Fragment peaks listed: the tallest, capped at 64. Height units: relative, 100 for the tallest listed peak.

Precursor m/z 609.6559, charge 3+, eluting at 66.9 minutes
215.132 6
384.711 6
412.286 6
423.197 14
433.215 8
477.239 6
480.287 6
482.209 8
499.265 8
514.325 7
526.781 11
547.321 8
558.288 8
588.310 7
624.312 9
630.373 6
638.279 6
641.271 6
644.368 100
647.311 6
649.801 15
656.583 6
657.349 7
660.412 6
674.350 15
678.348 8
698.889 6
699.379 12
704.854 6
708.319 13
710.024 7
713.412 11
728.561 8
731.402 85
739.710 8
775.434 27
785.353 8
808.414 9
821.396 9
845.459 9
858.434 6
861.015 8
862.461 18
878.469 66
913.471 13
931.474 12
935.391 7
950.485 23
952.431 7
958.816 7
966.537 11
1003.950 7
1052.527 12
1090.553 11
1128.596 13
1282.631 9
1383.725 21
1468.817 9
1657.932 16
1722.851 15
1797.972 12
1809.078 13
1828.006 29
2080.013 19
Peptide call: GLKLTFDSSFSPNTGKK, 0.99
Mods: none; Calculated monoisotopic mass: 1825.9574 Da; Share of listed intensity explained: 40%; Bonds covered: 8 of 16; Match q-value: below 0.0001; Organism: Homo sapiens; Order taken from the database: G1-L4, T5-F6, N13-K17
Peak identities:
412.286: b4
526.781: y10²⁺
547.321: y5
644.368: y6
660.412: b6
731.402: y7
775.434: b7
862.461: b8
878.469: y8
931.474: b9-H2O
1052.527: y10

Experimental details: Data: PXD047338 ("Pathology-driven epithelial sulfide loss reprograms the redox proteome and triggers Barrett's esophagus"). Taxonomy: Homo sapiens. Sample conditions: material: esophageal biopsy. The proteins had been digested by trypsin. Mass spectrometer used: timsTOF Pro 2.